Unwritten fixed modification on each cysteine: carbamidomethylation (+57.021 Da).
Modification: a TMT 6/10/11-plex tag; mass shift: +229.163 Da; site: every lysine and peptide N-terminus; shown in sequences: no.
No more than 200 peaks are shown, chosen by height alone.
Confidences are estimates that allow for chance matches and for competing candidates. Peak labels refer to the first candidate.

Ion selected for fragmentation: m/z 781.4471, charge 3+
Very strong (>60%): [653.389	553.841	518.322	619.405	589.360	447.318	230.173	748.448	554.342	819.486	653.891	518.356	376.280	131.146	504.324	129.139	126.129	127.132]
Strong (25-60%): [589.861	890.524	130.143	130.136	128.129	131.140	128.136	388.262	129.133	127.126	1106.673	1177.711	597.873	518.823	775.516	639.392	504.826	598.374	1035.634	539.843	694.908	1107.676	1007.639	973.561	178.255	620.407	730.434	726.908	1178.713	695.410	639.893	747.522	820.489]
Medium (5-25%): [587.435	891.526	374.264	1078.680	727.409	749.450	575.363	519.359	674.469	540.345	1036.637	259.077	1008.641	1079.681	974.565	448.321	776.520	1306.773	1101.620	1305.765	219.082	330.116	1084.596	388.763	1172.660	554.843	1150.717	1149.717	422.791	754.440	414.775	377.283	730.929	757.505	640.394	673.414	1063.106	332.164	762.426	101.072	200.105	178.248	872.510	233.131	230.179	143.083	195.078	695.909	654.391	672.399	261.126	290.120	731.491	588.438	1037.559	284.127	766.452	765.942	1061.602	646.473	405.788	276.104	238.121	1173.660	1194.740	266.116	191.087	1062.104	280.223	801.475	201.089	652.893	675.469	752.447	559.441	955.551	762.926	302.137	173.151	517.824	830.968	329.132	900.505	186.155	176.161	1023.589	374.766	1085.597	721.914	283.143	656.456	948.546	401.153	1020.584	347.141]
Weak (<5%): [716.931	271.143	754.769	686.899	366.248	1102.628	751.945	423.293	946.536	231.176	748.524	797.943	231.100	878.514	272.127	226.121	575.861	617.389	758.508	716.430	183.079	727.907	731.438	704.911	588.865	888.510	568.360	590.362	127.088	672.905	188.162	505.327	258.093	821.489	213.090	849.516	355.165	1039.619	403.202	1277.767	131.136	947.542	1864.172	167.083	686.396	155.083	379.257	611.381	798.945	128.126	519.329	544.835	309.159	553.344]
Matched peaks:
376.280,y1 +K
447.318,y2 +A
518.356,y3 +A
619.405,y4 +T
748.448,y5 +E
819.486,y6 +A
890.524,y7 +A
1037.559,y8 +M(ox)
587.435,b1 +K
674.469,b2 +S
775.516,b3 +T
388.262,b3++
1035.634,b5 +PY
518.322,b5++
1106.673,b6 +A
553.841,b6++
1177.711,b7 +A
589.360,b7++
1305.765,b8 +Q
653.389,b8++
726.908,b9++ +M(ox)
762.426,b10++ +A
797.943,b11++ +A
730.434,y5-H2O
801.475,y6-H2O
872.510,y7-H2O
973.561,y8-CH4SO
1101.620,y9-CH4SO
1172.660,y10-CH4SO
656.456,b2-H2O
757.505,b3-H2O
379.257,b3-H2O++
544.835,b6-H2O++
559.441,a1
646.473,a2
747.522,a3
1007.639,a5
1078.680,a6
1149.717,a7
143.083,int. AA
183.079,int. AE-H2O
191.087,int. M(ox)A-CO
200.105,int. AQ
201.089,int. AE
213.090,int. ET-H2O
219.082,int. M(ox)A
231.100,int. ET
233.131,int. PY-CO
261.126,int. PY
271.143,int. AAQ
272.127,int. AAE
276.104,int. QM(ox)
284.127,int. AET-H2O
290.120,int. M(ox)AA
302.137,int. AET
332.164,int. PYA
347.141,int. AQM(ox)
403.202,int. PYAA
101.072,Q immonium
230.173,cleaved tag
126.129,tag reporter
127.126,tag reporter
127.132,tag reporter
128.126,tag reporter
128.129,tag reporter
128.136,tag reporter
129.133,tag reporter
129.139,tag reporter
130.136,tag reporter
130.143,tag reporter
131.136,tag reporter
131.140,tag reporter
131.146,tag reporter
231.176,cleaved tag isotope
377.283,y1 isotope
388.763,b3++ isotope
448.321,y2 isotope
518.823,b5++ isotope
519.329,b5++ 2nd isotope
519.359,y3 isotope
554.342,b6++ isotope
554.843,b6++ 2nd isotope
588.438,b1 isotope
589.861,b7++ isotope
590.362,b7++ 2nd isotope
620.407,y4 isotope
653.891,b8++ isotope
654.391,b8++ 2nd isotope
675.469,b2 isotope
727.409,b9++ isotope
727.907,b9++ 2nd isotope
731.438,y5-H2O isotope
748.524,a3 isotope
749.450,y5 isotope
758.508,b3-H2O isotope
762.926,b10++ isotope
776.520,b3 isotope
820.489,y6 isotope
821.489,y6 2nd isotope
891.526,y7 isotope
974.565,y8-CH4SO isotope
1008.641,a5 isotope
1036.637,b5 isotope
1079.681,a6 isotope
1102.628,y9-CH4SO isotope
1107.676,b6 isotope
1150.717,a7 isotope
1173.660,y10-CH4SO isotope
1178.713,b7 isotope
1306.773,b8 isotope
Candidate: KSTPYAAQM(ox)AAETAAK
Conf.: almost certain
PTMs: oxidation on M9; Monoisotopic mass: 2341.2920 Da; Intensity explained: 77%; Bond coverage: 14 of 15; From protein: Small ribosomal subunit protein uS11 (rpsK, B8G1Z2); Protein's organism: Desulfitobacterium hafniense

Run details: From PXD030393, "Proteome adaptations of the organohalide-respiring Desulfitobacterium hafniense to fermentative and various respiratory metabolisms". The sample originates from Desulfitobacterium hafniense DCB-2. Experimental condition: strain: DCB-2; material: cells; extract: OFF-Gel peptide fraction; fraction: 11. The enzyme used for digestion was trypsin. Instrument and fragmentation method: Orbitrap Fusion Lumos, HCD.